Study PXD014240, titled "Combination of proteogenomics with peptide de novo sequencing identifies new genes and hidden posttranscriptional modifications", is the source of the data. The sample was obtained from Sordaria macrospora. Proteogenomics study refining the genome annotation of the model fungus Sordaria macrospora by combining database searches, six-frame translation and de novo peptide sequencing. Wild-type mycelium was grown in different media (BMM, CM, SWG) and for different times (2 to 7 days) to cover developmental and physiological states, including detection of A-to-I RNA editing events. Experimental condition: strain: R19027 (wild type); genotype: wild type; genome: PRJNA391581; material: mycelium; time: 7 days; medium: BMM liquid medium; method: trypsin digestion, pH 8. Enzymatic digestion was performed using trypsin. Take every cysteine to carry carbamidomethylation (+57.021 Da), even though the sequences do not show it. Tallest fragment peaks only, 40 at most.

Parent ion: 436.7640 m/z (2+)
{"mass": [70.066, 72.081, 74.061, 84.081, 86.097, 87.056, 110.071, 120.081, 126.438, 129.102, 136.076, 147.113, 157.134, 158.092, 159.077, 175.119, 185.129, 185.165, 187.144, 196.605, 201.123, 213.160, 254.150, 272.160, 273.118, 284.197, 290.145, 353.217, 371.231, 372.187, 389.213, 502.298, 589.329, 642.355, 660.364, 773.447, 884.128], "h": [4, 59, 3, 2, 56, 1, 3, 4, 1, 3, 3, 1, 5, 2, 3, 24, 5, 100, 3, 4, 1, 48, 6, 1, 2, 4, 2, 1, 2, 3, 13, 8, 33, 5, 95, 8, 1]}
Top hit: VLASIVDR (near certain)
Monoisotopic mass: 871.5127 Da; Precursor mass error: +0.8 ppm; Explained intensity: 94%; Cleavages seen: 7 of 7; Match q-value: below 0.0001; From protein: E3 ubiquitin-protein ligase (SMACR_02955, A0A8S8ZUU7); Position in protein: 970-977; Species: Sordaria macrospora
Identified fragments: 185.165 is a2, 660.364 is y6, 72.081 is immonium V, 86.097 is immonium L/I, 213.160 is b2, 589.329 is y5, 175.119 is y1, 389.213 is y3, 773.447 is y7, 502.298 is y4, 254.150 is int. LAS-H2O, 185.129 is int. LA, 642.355 is y6-H2O, 157.134 is int. LA-CO, 284.197 is b3, 372.187 is y3-NH3, 159.077 is int. AS, 371.231 is b4, 290.145 is y2, 158.092 is y1-NH3, 273.118 is y2-NH3, 201.123 is int. SI, 272.160 is int. LAS, 353.217 is b4-H2O